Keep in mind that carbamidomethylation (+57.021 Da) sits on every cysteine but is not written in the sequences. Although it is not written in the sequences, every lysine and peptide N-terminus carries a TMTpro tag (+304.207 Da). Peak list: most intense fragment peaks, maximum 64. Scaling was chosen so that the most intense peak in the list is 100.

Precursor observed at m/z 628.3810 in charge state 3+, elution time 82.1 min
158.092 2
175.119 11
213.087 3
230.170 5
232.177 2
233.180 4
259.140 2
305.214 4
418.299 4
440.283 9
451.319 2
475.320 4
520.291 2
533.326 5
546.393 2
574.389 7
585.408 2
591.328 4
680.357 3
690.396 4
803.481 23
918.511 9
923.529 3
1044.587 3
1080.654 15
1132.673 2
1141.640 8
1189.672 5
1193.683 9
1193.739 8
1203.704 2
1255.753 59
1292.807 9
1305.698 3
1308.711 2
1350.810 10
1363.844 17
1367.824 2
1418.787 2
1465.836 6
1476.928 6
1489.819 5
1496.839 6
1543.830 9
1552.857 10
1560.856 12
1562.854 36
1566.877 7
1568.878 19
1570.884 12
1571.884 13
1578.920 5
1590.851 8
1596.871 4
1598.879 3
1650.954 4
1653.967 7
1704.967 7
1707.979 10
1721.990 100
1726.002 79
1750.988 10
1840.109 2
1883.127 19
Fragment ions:
158.092  y1-NH3
175.119  y1
259.140  y2-NH3
305.214  whole tag
418.299  b1
520.291  y4
533.326  b2
591.328  y5
690.396  y6
803.481  y7
918.511  y8
1080.654  b4
1193.739  b5
1292.807  b6
1350.810  y9
1363.844  b7
1465.836  y10
1476.928  b8
1883.127  prec
Candidate: LDKDIVALMTR
Assignment confidence: high
Competing matches: -
Calculated mass: 1882.1207 Da | Mass error: +0.2 ppm | Explained intensity: 24% | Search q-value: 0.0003 | Neutral mass: 1882.121 Da | Order not shown by the fragments: M9-T10

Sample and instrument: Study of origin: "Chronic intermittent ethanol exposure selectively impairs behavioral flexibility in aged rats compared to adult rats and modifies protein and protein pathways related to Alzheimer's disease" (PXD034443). Organism: Rattus norvegicus. The peptides result from digestion with trypsin. These spectra were measured on Q Exactive HF.